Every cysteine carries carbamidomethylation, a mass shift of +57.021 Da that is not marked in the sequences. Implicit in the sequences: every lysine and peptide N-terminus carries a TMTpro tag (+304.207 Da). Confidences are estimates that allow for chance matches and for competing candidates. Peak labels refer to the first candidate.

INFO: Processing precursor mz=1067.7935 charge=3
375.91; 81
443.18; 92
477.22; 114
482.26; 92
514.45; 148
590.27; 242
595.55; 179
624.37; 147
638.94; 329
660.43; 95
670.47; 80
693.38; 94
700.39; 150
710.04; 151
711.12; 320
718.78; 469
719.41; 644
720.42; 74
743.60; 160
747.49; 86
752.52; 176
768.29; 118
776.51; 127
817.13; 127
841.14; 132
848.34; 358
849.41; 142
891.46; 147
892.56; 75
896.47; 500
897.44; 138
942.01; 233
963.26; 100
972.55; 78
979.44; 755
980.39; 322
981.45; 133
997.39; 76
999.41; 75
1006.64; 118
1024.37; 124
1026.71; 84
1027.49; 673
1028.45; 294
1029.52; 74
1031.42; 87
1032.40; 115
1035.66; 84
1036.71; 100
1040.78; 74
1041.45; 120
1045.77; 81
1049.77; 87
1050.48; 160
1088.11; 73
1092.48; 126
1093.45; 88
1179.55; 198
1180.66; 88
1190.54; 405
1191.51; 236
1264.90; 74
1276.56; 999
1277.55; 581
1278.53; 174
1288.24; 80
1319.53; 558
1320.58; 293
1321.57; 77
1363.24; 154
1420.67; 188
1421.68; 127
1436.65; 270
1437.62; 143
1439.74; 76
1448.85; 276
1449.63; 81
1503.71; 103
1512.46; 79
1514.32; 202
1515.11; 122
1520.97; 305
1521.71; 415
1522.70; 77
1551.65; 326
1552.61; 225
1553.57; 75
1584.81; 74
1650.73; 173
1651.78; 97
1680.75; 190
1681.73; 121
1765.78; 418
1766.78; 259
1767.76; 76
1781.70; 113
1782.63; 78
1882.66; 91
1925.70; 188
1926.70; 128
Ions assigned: 443.18 -> y3, 590.27 -> y4, 719.41 -> y5, 848.34 -> y6, 979.44 -> y7, 1092.48 -> y8, 1179.55 -> y9, 1276.56 -> y10, 638.94 -> y10++, 1436.65 -> y11, 718.78 -> y11++, 1551.65 -> y12, 776.51 -> y12++, 1680.75 -> y13, 841.14 -> y13++, 1781.70 -> y14, 891.46 -> y14++, 1882.66 -> y15, 942.01 -> y15++, 1006.64 -> y16++, 1088.11 -> y17++, 1363.24 -> y22++, 477.22 -> b2, 624.37 -> b3, 896.47 -> b6, 1027.49 -> b7, 514.45 -> b7++, 1190.54 -> b8, 1319.53 -> b9, 1521.71 -> b11, 1650.73 -> b12, 1765.78 -> b13, 1925.70 -> b14, 963.26 -> b14++, 1448.85 -> b22++, 1514.32 -> b23++, 997.39 -> y16-H2O++, 693.38 -> b4-H2O, 1503.71 -> b11-H2O, 1439.74 -> b22-H2O++, 999.41 -> a7, 768.29 -> b5 or y12-NH3++, 1420.67 -> b10 or y23++, 720.42 -> y5 isotope, 849.41 -> y6 isotope, 897.44 -> b6 isotope, 980.39 -> y7 isotope, 1028.45 -> b7 isotope, 1093.45 -> y8 isotope, 1180.66 -> y9 isotope, 1191.51 -> b8 isotope, 1277.55 -> y10 isotope, 1320.58 -> b9 isotope, 1437.62 -> y11 isotope, 1522.70 -> b11 isotope, 1552.61 -> y12 isotope, 1651.78 -> b12 isotope, 1681.73 -> y13 isotope, 1766.78 -> b13 isotope, 1782.63 -> y14 isotope, 1926.70 -> b14 isotope
Peptide matches:
1. GDFSGQMYETTEDCPSIMEQ[Deamidated]FHMR	98%
Molecular formula: C129[13C]7H202N32[15N]2O47S4
Calculated monoisotopic mass: 3200.3520 Da
Error: +2.1 ppm
Bonds covered: 20 of 23
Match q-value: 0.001
Precursor neutral mass: 3200.359 Da

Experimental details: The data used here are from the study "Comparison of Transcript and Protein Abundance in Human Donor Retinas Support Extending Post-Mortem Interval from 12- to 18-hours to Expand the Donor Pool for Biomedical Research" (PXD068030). The sample comes from Homo sapiens. The sample: material: retina (macular punch inferior to fovea); mixed in multiplex: post-mortem interval 12 h and 18 h, 7 donors; fraction: high pH fraction 20% acetonitrile. Digest: trypsin. Peptides were fragmented with CID and the spectra were recorded on Orbitrap Eclipse. Fragment masses are of low resolution, good to about 0.5 m/z.